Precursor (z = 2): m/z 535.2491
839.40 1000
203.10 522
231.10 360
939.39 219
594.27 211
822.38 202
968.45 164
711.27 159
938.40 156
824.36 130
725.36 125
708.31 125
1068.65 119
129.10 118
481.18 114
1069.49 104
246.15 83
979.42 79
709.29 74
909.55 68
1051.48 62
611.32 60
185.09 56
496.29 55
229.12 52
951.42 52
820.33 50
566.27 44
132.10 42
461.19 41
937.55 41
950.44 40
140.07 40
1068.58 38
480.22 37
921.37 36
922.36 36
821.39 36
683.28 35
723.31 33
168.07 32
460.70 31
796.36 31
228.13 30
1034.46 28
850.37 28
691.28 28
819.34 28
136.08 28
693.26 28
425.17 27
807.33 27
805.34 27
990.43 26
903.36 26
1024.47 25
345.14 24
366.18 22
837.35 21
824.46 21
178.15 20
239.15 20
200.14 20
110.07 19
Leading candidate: TENNDHINL
Posterior probability: 0.99
Runners-up: none in contention
Monoisotopic mass: 1068.4836 Da
Precursor mass error: +0.0 ppm
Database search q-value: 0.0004
Source protein: Small ubiquitin-related modifier 2 (SUMO2, P61956)
Peak identities:
839.40 1000 = y7
203.10 522 = a2
231.10 360 = b2
939.39 219 = unknown
594.27 211 = unknown
822.38 202 = y7-NH3
968.45 164 = y8
711.27 159 = b6
938.40 156 = b8
824.36 130 = b7
725.36 125 = y6
708.31 125 = unknown
1068.65 119 = unknown
129.10 118 = unknown
481.18 114 = int(NNDH)
1069.49 104 = parent
246.15 83 = y2
979.42 79 = unknown
709.29 74 = unknown
909.55 68 = unknown
1051.48 62 = unknown
611.32 60 = y5
185.09 56 = unknown
496.29 55 = y4
229.12 52 = y2-NH3
951.42 52 = y8-NH3
820.33 50 = unknown
566.27 44 = unknown
132.10 42 = y1
461.19 41 = b8-NH3^2+
937.55 41 = unknown
950.44 40 = y8-H2O
140.07 40 = unknown
1068.58 38 = unknown
480.22 37 = int(NDHI)
921.37 36 = b8-NH3
922.36 36 = unknown
821.39 36 = y7-H2O
683.28 35 = a6
723.31 33 = unknown
168.07 32 = unknown
460.70 31 = b8-H2O^2+
796.36 31 = a7
228.13 30 = y2-H2O
1034.46 28 = unknown
850.37 28 = unknown
691.28 28 = unknown
819.34 28 = unknown
136.08 28 = unknown
693.26 28 = b6-H2O
425.17 27 = unknown
807.33 27 = b7-NH3
805.34 27 = unknown
990.43 26 = unknown
903.36 26 = unknown
1024.47 25 = unknown
345.14 24 = b3
366.18 22 = int(DHI)
837.35 21 = unknown
824.46 21 = unknown
178.15 20 = unknown
239.15 20 = unknown
200.14 20 = unknown
110.07 19 = Imm-H

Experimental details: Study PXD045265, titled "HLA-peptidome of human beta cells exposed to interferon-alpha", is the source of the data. Taxonomy: Homo sapiens. Experimental condition: strain: ECN90 beta-cell line; material: pancreatic beta cells; treatment: interferon-alpha; fraction: even HPLC fractions pool. Take into account that no protease digestion was applied to these peptides. The instrument used was Q Exactive HF.